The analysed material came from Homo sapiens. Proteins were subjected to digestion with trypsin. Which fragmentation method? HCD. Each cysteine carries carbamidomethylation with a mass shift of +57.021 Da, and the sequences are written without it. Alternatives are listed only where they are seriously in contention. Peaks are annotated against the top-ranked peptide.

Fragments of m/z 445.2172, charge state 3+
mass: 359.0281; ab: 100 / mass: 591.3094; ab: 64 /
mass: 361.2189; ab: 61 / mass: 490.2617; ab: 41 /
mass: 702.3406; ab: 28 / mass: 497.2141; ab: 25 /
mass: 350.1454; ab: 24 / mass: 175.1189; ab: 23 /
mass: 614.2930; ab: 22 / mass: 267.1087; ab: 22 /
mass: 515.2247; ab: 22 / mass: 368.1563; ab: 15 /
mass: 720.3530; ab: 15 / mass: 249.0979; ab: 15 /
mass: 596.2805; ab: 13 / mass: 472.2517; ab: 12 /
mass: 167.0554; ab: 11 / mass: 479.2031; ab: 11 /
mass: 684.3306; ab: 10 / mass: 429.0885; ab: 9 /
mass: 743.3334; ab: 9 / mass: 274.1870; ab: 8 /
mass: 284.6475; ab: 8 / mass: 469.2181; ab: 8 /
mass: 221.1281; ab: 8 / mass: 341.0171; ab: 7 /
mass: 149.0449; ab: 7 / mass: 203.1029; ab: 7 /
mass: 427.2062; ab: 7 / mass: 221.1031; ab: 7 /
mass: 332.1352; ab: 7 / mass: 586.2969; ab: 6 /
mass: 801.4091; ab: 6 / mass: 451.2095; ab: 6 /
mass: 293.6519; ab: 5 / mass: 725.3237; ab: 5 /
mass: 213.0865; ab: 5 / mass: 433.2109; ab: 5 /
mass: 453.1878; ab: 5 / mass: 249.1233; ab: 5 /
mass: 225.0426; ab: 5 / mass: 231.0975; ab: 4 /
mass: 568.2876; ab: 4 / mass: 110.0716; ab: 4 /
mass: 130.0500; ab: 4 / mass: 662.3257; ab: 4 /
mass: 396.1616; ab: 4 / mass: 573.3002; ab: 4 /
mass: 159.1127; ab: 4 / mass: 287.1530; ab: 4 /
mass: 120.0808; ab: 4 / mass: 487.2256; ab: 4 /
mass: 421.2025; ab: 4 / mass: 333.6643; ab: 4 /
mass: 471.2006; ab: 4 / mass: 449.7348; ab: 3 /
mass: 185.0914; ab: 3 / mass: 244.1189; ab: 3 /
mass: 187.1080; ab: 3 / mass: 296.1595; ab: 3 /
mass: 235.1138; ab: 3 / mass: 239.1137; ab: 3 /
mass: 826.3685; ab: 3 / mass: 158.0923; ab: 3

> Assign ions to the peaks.
110.0716: imm H | 120.0808: imm F | 158.0923: y(1)-NH3 | 159.1127: internal-SV-CO | 175.1189: y(1) | 187.1080: internal-SV | 203.1029: internal-ET-CO | 213.0865: internal-ET-H2O | 221.1281: internal-TF-CO | 231.0975: internal-ET | 239.1137: a(2) | 249.0979: b(2)-H2O | 249.1233: internal-TF | 267.1087: b(2) | 274.1870: y(2) | 287.1530: y(5)-H2O 2+ | 296.1595: y(5) 2+ | 350.1454: b(3)-H2O | 361.2189: y(3) | 368.1563: b(3) | 472.2517: y(4)-H2O | 490.2617: y(4) | 497.2141: b(4)-H2O | 515.2247: b(4) | 573.3002: y(5)-H2O | 586.2969: a(5) | 591.3094: y(5) | 596.2805: b(5)-H2O | 614.2930: b(5) | 702.3406: y(6)-H2O | 720.3530: y(6) | 725.3237: b(6)-H2O | 743.3334: b(6) | 801.4091: y(7)-H2O | 826.3685: b(7)-H2O

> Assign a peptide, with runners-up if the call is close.
Q(deam)HTFVETESVR
Certainty: confident

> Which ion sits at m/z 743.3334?
The peak at m/z 743.3334 is the ion b(6), which here means the first 6 residues (QHTFVE), charge 1+.

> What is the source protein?
Coatomer subunit delta (ARCN1, P48444), residues 45 to 55.

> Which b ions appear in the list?
b2, b3, b4, b5 and b6.